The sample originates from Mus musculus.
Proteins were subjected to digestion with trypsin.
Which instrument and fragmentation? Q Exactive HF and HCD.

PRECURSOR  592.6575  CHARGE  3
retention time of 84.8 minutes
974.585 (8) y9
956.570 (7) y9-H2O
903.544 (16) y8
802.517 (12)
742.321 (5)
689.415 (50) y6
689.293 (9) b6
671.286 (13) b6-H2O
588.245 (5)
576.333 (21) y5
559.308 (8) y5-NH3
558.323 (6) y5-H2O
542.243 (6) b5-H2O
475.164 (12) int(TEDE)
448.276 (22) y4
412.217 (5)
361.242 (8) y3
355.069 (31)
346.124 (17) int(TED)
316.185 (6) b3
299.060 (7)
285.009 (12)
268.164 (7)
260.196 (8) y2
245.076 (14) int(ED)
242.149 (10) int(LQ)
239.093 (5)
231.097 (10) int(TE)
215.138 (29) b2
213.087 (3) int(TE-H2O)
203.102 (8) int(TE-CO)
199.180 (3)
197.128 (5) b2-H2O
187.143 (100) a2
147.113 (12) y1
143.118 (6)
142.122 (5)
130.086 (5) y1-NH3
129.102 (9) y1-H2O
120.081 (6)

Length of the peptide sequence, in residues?
16 amino acid residues.

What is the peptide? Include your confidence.
TLTEDEIATILQSTLK
Probability correct: 0.99

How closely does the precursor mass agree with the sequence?
The computed m/z is 592.6594; the error is therefore -3.2 ppm.

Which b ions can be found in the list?
b2, b3 and b6.

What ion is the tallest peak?
That's a2 at m/z 187.143, in other words the first 2 residues (TL), charge 1+, minus CO.